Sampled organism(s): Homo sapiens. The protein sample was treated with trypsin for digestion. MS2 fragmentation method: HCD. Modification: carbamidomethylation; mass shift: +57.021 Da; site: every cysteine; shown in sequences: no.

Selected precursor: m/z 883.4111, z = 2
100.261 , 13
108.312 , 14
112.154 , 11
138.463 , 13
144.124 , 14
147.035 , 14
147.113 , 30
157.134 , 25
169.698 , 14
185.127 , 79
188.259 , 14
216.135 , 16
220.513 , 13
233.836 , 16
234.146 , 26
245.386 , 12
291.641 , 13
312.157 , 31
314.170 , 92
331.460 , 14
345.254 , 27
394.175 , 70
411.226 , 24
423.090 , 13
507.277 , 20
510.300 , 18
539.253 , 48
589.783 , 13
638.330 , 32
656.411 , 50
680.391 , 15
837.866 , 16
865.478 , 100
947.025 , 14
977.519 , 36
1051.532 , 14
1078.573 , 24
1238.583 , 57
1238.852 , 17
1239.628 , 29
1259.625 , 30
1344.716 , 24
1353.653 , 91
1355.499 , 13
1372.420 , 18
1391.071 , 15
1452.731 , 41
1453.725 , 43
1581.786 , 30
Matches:
1. IAEVDCTAERNICSK, high
Molecular formula: C70H120N22O27S2 | Monoisotopic mass: 1764.8135 Da | Error: -3.3 ppm | Explained intensity: 28% | Backbone bonds with an ion: 6 of 14 | Neutral mass: 1764.808 Da | Stretches of unproven order: I1-A2, V4-D5, C6-I12
Marked peaks:
b3 314.170
b2 185.127
y3 394.175
y10 1238.583
y1 147.113
y2 234.146
a2 157.134
y2-H2O 216.135